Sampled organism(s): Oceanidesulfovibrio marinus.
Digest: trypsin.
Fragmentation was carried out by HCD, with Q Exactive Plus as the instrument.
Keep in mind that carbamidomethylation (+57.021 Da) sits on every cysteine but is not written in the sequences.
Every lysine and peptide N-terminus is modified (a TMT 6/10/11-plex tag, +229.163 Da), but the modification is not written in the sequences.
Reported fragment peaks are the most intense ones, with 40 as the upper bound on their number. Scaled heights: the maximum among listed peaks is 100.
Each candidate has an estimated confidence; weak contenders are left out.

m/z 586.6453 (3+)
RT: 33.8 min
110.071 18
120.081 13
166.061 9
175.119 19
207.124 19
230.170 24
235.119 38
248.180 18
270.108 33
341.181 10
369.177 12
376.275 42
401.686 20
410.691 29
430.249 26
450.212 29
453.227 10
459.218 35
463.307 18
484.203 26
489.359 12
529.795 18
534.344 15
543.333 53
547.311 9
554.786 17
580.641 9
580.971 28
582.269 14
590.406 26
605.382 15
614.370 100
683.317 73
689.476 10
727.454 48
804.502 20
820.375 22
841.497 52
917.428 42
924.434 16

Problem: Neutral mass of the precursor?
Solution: 1756.914 Da, calculated as (m/z − 1.00728) × 3.

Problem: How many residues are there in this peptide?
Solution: 13 residues long.

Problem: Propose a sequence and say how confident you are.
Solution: EAIALNPHTEMFR, probability 99%

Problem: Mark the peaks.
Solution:
110.071	imm. H
120.081	imm. F
175.119	y1
207.124	PH-CO internal
230.170	whole tag
235.119	PH internal
401.686	y6-H2O 2+
410.691	y6 2+
430.249	b2
450.212	y7-H2O 2+
453.227	y3
459.218	y7 2+
529.795	b8-NH3 2+
543.333	b3
580.641	precursor-H2O 3+
580.971	precursor-NH3 3+
582.269	y4
614.370	b4
683.317	y5
727.454	b5
820.375	y6
841.497	b6
917.428	y7

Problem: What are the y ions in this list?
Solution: y1, y3, y4, y5, y6 and y7.

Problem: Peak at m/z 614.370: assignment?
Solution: m/z 614.370 is labelled b4, which refers to the first 4 residues (EAIA), charge 1+.

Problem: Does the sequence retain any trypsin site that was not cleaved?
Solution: No.

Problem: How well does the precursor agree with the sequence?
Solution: Since the calculated m/z is 586.6451, the error works out to +0.4 ppm.